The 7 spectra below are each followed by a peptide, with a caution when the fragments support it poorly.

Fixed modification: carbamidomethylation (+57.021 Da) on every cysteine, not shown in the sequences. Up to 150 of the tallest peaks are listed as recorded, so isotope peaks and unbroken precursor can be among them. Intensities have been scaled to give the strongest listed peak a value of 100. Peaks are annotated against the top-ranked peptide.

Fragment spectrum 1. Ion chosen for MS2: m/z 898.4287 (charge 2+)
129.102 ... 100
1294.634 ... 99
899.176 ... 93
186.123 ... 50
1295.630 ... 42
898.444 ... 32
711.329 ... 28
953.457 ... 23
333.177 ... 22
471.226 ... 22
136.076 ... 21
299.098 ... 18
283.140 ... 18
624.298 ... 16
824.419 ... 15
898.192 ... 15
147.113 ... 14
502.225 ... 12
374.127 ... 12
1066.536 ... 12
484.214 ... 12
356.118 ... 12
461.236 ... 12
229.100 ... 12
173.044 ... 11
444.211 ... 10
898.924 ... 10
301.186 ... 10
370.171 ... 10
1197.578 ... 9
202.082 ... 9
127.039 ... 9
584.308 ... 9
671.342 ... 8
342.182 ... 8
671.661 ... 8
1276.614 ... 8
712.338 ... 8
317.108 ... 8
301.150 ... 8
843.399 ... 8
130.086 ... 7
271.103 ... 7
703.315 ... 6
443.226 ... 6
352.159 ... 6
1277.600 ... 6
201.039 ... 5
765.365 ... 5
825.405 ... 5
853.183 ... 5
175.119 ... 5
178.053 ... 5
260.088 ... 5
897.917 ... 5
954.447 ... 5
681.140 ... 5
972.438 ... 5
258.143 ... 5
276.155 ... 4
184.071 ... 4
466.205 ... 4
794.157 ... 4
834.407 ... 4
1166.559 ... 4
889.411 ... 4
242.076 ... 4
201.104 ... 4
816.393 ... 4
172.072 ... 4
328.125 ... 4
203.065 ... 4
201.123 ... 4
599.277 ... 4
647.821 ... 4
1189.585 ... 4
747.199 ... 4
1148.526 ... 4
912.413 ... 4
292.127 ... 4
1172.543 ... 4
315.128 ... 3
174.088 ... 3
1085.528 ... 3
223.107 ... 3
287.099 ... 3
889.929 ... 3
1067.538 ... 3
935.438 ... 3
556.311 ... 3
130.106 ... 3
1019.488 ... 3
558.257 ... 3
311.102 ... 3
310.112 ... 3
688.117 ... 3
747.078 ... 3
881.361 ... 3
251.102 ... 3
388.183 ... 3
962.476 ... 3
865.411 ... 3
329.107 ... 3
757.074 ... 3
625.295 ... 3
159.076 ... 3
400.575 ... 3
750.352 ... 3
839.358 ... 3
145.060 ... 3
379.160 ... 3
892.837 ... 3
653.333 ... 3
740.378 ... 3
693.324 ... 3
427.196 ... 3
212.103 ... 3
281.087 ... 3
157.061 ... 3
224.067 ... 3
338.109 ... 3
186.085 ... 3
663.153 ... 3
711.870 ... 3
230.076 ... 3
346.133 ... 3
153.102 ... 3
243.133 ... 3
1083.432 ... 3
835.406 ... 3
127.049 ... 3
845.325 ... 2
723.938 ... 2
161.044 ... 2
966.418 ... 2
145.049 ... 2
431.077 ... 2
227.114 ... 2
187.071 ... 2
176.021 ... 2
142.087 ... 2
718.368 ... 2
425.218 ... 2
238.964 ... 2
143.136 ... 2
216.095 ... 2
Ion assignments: none
First choice: unknown

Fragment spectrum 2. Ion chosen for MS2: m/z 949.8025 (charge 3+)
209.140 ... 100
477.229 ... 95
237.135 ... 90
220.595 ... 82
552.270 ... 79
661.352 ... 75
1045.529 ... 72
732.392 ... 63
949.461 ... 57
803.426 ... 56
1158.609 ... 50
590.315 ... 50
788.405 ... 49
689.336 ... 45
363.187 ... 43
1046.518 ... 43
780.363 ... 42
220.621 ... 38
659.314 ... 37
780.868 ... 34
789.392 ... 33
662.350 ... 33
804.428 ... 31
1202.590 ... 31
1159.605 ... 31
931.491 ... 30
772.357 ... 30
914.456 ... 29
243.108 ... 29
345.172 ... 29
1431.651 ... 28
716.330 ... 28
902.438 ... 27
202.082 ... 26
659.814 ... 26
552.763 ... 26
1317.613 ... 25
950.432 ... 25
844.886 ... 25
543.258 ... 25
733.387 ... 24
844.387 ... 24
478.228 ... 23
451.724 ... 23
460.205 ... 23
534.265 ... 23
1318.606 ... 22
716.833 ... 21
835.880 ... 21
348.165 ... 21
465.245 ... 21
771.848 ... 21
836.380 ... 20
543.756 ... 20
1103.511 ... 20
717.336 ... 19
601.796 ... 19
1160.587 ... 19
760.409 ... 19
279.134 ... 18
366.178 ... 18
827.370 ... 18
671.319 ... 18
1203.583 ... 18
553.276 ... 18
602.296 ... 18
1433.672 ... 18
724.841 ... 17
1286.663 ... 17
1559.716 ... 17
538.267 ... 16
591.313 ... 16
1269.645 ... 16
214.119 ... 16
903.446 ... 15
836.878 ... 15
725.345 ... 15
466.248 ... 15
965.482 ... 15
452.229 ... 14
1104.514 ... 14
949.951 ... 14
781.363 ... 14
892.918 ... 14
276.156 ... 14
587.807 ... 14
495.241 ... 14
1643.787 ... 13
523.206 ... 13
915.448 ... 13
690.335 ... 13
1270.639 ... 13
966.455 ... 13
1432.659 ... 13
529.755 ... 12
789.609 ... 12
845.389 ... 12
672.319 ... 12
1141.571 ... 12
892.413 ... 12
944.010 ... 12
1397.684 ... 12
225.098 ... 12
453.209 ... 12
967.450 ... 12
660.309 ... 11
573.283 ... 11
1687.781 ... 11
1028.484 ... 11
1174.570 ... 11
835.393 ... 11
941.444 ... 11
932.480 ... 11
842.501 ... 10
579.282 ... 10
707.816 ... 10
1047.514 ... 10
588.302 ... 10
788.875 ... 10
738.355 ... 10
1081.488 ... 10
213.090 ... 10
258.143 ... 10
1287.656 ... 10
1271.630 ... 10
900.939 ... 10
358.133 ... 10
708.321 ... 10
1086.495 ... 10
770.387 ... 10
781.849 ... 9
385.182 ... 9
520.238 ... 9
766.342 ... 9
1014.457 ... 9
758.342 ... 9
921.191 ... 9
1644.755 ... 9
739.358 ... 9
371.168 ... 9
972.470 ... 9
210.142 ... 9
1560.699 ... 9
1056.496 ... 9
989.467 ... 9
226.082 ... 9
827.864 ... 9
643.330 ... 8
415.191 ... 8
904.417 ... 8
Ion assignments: 276.16 y2, 363.19 y3, 477.23 y4, 590.32 y5, 661.35 y6, 732.39 y7, 803.43 y8, 931.49 y9, 1045.53 y10, 1158.61 y11, 1286.66 y12, 1643.79 y15, 972.47 y18++, 903.45 y25+++, 237.14 b2, 366.18 b3, 465.25 b4, 552.27 b5, 689.34 b6, 345.17 b6++, 788.41 b7, 902.44 b8, 451.72 b8++, 989.47 b9, 495.24 b9++, 1103.51 b10, 1202.59 b11, 601.80 b11++, 1317.61 b12, 659.31 b12++, 1431.65 b13, 716.33 b13++, 1559.72 b14, 780.36 b14++, 1687.78 b15, 844.39 b15++, 900.94 b16++, 258.14 y2-H2O, 460.21 y4-NH3, 573.28 y5-NH3, 643.33 y6-H2O, 914.46 y9-NH3, 1028.48 y10-NH3, 1141.57 y11-NH3, 1269.65 y12-NH3, 1397.68 y13-NH3, 348.17 b3-H2O, 534.27 b5-H2O, 671.32 b6-H2O, 770.39 b7-H2O, 1086.50 b10-NH3, 543.26 b10-H2O++, 707.82 b13-NH3++, 771.85 b14-NH3++, 835.39 b15-H2O++, 835.88 b15-NH3++, 892.41 b16-NH3++, 209.14 a2, 760.41 a7, 202.08 int. NS, 214.12 int. VN, 225.10 int. SH, 243.11 int. NQ, 358.13 int. DNQ, 371.17 int. NQQ, 385.18 int. NQAA, 415.19 int. VNSN, 453.21 int. EVSH, 210.14 a2 isotope, 452.23 b8++ isotope, 478.23 y4 isotope, 543.76 b10-H2O++ isotope, 553.28 b5 isotope, 591.31 y5 isotope, 602.30 b11++ isotope, 659.81 b12++ isotope, 662.35 y6 isotope, 672.32 b6-H2O isotope, 690.34 b6 isotope, 708.32 b13-NH3++ isotope, 716.83 b13++ isotope, 717.34 b13++ 2nd isotope, 772.36 b14-NH3++ isotope, 780.87 b14++ isotope, 781.36 b14++ 2nd isotope, 804.43 y8 isotope, 836.38 b15-NH3++ isotope, 836.88 b15-NH3++ 2nd isotope, 844.89 b15++ isotope, 845.39 b15++ 2nd isotope, 892.92 b16-NH3++ isotope, 1104.51 b10 isotope, 1159.61 y11 isotope, 1270.64 y12-NH3 isotope, 1287.66 y12 isotope, 1318.61 b12 isotope, 1432.66 b13 isotope, 1433.67 b13 2nd isotope
First choice: HVEVSHVNSNVDNQQLNQAAAINSEK with an M+2 precursor
How sure: very strong
Formula: C117H189N39O44
Explained intensity: 74%
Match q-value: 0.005
Stretches of unproven order: E25-K26

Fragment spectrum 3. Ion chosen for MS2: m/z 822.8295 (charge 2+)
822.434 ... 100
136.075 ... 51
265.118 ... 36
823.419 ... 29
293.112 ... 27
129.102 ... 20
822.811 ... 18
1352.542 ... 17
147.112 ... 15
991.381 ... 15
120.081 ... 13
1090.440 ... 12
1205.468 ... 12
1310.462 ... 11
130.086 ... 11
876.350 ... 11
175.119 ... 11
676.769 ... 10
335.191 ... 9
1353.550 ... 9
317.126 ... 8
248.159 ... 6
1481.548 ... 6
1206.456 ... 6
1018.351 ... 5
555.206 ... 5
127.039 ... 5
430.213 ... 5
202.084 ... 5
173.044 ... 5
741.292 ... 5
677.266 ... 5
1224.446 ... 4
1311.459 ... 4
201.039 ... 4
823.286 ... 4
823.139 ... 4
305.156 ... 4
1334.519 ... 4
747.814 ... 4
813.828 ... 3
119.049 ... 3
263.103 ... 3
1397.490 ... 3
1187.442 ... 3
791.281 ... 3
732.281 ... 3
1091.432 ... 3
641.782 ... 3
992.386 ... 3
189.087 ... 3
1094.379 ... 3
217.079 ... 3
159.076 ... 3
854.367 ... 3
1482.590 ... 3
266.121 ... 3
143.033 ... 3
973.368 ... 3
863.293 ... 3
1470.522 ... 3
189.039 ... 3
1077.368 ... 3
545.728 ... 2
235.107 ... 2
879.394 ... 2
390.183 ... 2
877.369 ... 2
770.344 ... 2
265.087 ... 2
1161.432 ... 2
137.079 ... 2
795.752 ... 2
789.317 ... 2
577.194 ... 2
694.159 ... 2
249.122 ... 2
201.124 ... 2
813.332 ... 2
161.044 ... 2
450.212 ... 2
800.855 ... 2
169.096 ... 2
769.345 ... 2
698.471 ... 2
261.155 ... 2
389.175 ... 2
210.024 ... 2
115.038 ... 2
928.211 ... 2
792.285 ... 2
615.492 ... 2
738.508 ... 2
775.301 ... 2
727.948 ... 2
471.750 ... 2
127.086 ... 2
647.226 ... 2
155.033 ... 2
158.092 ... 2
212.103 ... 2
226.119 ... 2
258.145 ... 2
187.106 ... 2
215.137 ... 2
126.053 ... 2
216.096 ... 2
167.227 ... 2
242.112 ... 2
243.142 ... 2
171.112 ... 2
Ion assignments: 147.11 y1, 248.16 y2, 335.19 y3, 450.21 y4, 789.32 y7, 876.35 y8, 991.38 y9, 1090.44 y10, 545.73 y10++, 1205.47 y11, 1352.54 y12, 676.77 y12++, 741.29 y13++, 293.11 b2, 555.21 b4, 1094.38 b9, 1310.46 b11, 1397.49 b12, 129.10 y1-H2O, 130.09 y1-NH3, 973.37 y9-H2O, 1334.52 y12-H2O, 732.28 y13-H2O++, 265.12 a2, 813.83 p-H2O++, 189.09 int. ST, 217.08 int. TD, 235.11 int. FD-CO, 263.10 int. FD, 120.08 Imm-F, 136.08 Imm-Y, 137.08 Imm-Y isotope, 266.12 a2 isotope, 677.27 y12++ isotope, 992.39 y9 isotope, 1311.46 b11 isotope, 1353.55 y12 isotope
First choice: YEFDVDSSETDSTK and a sodium ion in place of a proton (+21.982 Da), position not fixed by the fragments
How sure: strong

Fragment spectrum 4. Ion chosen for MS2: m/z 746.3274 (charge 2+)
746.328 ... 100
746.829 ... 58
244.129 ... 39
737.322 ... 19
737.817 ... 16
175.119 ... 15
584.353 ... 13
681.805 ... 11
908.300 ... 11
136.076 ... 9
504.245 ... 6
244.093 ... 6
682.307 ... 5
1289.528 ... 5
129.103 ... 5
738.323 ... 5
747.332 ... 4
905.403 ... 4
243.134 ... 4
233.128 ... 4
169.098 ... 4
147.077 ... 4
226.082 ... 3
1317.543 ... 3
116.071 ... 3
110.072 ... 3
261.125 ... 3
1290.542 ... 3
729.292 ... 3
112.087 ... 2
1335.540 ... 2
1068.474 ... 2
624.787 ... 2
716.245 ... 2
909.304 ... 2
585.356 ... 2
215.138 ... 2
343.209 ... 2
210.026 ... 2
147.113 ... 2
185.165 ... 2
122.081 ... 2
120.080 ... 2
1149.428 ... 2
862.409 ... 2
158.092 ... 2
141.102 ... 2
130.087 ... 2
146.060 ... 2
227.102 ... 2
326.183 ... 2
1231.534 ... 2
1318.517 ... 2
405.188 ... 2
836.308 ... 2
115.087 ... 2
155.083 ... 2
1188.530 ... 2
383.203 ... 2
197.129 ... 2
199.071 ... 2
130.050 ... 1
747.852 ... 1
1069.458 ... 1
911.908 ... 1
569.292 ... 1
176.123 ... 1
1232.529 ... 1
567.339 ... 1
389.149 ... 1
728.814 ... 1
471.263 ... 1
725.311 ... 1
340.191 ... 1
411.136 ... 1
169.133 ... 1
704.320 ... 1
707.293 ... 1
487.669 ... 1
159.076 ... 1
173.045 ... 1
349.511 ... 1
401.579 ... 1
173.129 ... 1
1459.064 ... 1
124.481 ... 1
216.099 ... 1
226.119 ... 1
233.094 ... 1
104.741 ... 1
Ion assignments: 175.12 y1, 343.21 y3, 471.26 y5, 584.35 y6, 624.79 y11++, 681.81 y12++, 244.09 b2, 908.30 b7, 1149.43 b10, 1317.54 b12, 158.09 y1-NH3, 326.18 y3-NH3, 383.20 y4-NH3, 704.32 y7-NH3, 905.40 y9-NH3, 1068.47 y10-NH3, 1231.53 y11-NH3, 226.08 b2-H2O, 389.15 b3-H2O, 216.10 a2, 737.32 p-H2O++, 746.33 p++, 141.10 int. PA-CO, 155.08 int. GP, 169.10 int. PA, 226.12 int. AGP, 112.09 Imm-R-NH3, 136.08 Imm-Y, 176.12 y1 isotope, 585.36 y6 isotope, 682.31 y12++ isotope, 737.82 p-H2O++ isotope, 738.32 p-H2O++ 2nd isotope, 746.83 p++ isotope, 747.33 p++ 2nd isotope, 909.30 b7 isotope, 1232.53 y11-NH3 isotope
First choice: ENYYNSDIAGPAR with a sodium ion in place of a proton (+21.982 Da); the site is not settled
How sure: strong

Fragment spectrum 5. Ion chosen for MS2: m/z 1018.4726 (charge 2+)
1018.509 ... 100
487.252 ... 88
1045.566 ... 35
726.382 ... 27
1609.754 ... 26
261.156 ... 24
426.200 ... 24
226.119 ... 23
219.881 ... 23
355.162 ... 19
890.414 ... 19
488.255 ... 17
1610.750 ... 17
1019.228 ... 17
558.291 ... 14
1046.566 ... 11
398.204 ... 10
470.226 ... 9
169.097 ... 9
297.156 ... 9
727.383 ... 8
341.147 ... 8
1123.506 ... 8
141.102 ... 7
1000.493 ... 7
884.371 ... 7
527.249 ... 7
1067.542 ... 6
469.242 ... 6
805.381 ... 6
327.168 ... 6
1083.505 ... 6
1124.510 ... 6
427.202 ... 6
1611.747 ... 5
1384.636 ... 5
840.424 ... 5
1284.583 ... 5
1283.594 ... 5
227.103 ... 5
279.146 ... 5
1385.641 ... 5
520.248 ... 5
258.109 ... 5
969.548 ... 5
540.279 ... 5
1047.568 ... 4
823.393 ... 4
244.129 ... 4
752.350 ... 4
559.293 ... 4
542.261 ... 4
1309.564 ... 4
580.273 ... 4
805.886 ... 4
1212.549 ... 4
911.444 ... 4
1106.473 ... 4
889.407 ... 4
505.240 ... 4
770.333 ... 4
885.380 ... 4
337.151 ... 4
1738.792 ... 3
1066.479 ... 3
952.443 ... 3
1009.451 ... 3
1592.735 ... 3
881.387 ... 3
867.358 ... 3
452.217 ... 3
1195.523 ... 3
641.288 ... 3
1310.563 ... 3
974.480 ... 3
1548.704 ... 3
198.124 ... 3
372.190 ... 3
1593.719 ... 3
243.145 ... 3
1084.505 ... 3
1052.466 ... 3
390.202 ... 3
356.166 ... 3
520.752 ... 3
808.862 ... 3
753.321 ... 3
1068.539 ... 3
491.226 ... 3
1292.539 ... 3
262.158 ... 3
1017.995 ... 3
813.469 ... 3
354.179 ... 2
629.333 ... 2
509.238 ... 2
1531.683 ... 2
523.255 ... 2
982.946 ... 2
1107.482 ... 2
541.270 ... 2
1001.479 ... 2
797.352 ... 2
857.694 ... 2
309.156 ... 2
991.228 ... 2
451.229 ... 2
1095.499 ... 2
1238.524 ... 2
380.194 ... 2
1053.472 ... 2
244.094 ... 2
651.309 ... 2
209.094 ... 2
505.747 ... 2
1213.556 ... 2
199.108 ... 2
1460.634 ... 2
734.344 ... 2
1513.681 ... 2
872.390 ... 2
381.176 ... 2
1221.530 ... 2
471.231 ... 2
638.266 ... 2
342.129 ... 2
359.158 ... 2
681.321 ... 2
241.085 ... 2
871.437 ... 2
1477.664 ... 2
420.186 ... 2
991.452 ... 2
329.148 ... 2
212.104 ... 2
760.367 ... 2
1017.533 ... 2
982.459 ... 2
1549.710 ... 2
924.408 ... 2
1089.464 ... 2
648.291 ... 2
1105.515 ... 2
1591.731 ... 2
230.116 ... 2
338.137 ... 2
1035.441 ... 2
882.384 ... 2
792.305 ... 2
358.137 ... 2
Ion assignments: 261.16 y2, 390.20 y3, 487.25 y4, 558.29 y5, 629.33 y6, 726.38 y7, 840.42 y8, 1083.51 y10, 542.26 y10++, 1212.55 y11, 1283.59 y12, 1384.64 y13, 1609.75 y15, 805.38 y15++, 1738.79 y16, 982.46 y18++, 169.10 b2, 297.16 b3, 426.20 b4, 523.26 b5, 651.31 b6, 752.35 b7, 823.39 b8, 952.44 b9, 1066.48 b10, 1195.52 b11, 1309.56 b12, 1477.66 b14, 1548.70 b15, 243.15 y2-H2O, 244.13 y2-NH3, 372.19 y3-H2O, 469.24 y4-H2O, 470.23 y4-NH3, 540.28 y5-H2O, 541.27 y5-NH3, 1591.73 y15-H2O, 1592.74 y15-NH3, 279.15 b3-H2O, 505.24 b5-H2O, 734.34 b7-H2O, 1292.54 b12-NH3, 1460.63 b14-NH3, 1531.68 b15-NH3, 141.10 a2, 398.20 a4, 1009.45 p-NH3++, 198.12 int. PQ-CO, 199.11 int. EP-CO, 209.09 int. EP-H2O, 212.10 int. NP, 226.12 int. PQ, 227.10 int. EP, 230.12 int. QT, 244.09 int. EN, 258.11 int. QE, 309.16 int. PQT-H2O, 327.17 int. PQT, 337.15 int. PQE-H2O, 341.15 int. ENP, 354.18 int. NPAA, 355.16 int. PQE, 358.14 int. NEN, 452.22 int. PQEP, 527.25 int. PQTAE, 580.27 int. PQEPQ, 641.29 int. PQTAEN, 681.32 int. PQEPQT, 262.16 y2 isotope, 356.17 int. PQE isotope, 427.20 b4 isotope, 471.23 y4-NH3 isotope, 488.26 y4 isotope, 559.29 y5 isotope, 727.38 y7 isotope, 805.89 y15++ isotope, 1084.51 y10 isotope, 1213.56 y11 isotope, 1310.56 b12 isotope, 1385.64 y13 isotope, 1549.71 b15 isotope, 1610.75 y15 isotope, 1611.75 y15 2nd isotope
First choice: APQEPQTAENENPAAPENK with an M+1 precursor
How sure: very strong
Formula: C84H131N25O34
Explained intensity: 60%
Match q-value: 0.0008
Stretches of unproven order: N18-K19

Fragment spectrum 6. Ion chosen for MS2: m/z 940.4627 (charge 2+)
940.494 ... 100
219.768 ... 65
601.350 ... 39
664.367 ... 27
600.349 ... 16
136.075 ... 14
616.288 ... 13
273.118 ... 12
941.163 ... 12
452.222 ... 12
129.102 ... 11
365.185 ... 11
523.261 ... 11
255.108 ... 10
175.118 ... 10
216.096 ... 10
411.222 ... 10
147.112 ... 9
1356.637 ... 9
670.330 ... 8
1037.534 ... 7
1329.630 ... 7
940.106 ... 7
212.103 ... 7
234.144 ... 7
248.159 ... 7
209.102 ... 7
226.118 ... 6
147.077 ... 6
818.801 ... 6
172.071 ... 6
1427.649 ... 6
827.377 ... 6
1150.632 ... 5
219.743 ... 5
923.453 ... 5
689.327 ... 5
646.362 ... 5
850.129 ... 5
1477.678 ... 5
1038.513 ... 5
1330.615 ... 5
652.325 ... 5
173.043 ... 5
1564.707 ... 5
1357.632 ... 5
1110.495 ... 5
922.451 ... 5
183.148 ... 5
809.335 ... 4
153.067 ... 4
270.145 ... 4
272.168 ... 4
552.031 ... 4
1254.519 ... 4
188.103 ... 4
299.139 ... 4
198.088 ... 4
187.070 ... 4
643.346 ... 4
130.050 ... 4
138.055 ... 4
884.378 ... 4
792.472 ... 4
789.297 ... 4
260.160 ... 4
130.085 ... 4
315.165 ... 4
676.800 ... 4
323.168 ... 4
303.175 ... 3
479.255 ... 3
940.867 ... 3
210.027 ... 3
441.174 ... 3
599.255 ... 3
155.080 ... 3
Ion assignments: 147.11 y1, 234.14 y2, 365.19 y3, 652.33 y6, 1110.50 y11, 1356.64 y13, 1564.71 y15, 216.10 b2, 315.17 b3, 452.22 b4, 523.26 b5, 670.33 b6, 129.10 y1-H2O, 130.09 y1-NH3, 198.09 b2-H2O, 188.10 a2, 1357.63 y13 isotope
First choice: NTVHAFVDSGAQSSIMSK with an M+1 precursor
How sure: very strong
Formula: C79H127N23O28S
Explained intensity: 18%
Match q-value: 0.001
Stretches of unproven order: N1-T2, D8-Q12, S13-I15

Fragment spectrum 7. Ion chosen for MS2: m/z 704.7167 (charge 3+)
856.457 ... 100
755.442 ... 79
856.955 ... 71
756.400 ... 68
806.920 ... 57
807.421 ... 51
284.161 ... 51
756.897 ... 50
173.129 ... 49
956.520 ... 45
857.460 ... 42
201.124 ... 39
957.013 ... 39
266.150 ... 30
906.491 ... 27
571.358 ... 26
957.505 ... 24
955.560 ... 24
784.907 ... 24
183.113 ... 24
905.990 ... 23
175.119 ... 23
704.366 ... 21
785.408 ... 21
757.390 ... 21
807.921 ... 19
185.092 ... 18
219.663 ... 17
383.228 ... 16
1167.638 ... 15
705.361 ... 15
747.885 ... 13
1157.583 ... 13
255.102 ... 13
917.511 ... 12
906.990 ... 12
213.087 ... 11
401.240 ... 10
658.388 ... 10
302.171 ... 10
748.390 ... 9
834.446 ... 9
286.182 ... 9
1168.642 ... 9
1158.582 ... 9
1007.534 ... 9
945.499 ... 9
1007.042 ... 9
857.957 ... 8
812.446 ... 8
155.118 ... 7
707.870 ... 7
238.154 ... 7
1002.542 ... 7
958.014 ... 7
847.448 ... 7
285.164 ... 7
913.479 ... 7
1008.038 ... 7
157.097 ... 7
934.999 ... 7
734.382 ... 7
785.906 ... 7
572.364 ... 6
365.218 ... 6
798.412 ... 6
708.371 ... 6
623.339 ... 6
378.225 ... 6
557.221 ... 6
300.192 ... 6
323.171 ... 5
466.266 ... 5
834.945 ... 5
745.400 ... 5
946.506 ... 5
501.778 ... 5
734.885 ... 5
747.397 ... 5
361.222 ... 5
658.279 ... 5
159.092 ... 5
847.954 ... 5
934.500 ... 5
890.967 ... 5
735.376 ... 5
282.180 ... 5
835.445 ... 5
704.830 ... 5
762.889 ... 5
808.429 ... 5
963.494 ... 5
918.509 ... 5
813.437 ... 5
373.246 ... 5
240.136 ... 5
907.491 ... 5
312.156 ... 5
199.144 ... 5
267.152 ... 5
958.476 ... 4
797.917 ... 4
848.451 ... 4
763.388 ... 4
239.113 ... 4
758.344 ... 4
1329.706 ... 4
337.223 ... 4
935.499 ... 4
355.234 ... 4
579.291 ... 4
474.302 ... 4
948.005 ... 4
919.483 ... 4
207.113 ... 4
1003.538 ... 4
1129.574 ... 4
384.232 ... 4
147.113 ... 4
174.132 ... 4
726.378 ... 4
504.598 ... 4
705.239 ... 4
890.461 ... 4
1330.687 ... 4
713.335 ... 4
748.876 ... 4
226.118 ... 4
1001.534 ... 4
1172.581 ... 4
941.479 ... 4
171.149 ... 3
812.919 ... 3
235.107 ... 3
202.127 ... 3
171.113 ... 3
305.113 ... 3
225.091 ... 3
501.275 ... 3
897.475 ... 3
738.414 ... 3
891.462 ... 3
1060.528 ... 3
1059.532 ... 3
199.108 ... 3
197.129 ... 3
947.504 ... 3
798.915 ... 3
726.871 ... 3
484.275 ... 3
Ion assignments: none
First choice: unknown

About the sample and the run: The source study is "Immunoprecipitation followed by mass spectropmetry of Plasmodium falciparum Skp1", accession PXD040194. Origin (species): Plasmodium falciparum 3D7. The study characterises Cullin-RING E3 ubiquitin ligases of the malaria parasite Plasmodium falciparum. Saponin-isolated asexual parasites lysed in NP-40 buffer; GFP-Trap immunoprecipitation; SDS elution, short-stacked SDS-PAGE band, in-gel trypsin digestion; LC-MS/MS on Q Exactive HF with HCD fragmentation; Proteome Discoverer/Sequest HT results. The digest was prepared with trypsin. Acquisition: HCD on Q Exactive HF.